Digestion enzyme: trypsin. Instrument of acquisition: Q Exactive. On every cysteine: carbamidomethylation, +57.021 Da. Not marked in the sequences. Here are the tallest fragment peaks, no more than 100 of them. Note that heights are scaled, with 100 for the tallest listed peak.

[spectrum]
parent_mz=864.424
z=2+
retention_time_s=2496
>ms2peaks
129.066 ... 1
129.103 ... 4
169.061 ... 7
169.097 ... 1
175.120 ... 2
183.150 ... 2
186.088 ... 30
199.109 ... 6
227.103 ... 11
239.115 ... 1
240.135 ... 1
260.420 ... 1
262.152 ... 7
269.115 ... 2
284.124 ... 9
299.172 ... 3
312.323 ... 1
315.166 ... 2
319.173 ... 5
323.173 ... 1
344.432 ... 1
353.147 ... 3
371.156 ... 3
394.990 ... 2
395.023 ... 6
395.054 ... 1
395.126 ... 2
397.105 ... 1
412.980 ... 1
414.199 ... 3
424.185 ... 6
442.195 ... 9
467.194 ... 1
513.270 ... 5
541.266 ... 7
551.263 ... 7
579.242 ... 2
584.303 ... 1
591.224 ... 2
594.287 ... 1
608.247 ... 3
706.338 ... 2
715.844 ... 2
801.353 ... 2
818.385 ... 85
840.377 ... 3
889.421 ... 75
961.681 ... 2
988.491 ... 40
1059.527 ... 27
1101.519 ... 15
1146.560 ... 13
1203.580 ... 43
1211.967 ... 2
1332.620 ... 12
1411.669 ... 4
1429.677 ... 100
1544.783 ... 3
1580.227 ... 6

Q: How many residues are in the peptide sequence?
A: 17 amino acid residues.

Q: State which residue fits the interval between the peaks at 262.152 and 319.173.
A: The spacing of 57.021 matches glycine (G), whose residue mass is 57.021.

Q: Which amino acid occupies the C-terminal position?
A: Arginine, R.

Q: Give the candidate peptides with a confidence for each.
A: GQLPEGSAVAPICEGSR
Certainty: confident, 99%

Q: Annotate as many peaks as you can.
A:
b2-NH3: 169.06
internal-AP: 169.10
y1: 175.12
b2: 186.09
internal-PE-CO: 199.11
internal-PE: 227.10
y2: 262.15
internal-PEG: 284.12
b3: 299.17
internal-GSAV: 315.17
y3: 319.17
internal-PEGS: 371.16
internal-PEGSA: 442.20
internal-PEGSAV: 541.27
y5-NH3: 591.22
y5: 608.25
y14-H2O²⁺: 706.34
y7-NH3: 801.35
y7: 818.39
y8: 889.42
y9: 988.49
y10: 1059.53
y11: 1146.56
y12: 1203.58
y13: 1332.62
y14-H2O: 1411.67
y14: 1429.68

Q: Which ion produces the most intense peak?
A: m/z 1429.677 is labelled y14, which refers to the last 14 residues (PEGSAVAPICEGSR), charge 1+.

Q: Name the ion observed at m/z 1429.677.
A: The peak at m/z 1429.677 is the ion y14, which here means the last 14 residues (PEGSAVAPICEGSR), charge 1+.

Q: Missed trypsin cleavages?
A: None present.

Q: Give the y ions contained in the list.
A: y1, y2, y3, y5, y7, y8, y9, y10, y11, y12, y13 and y14.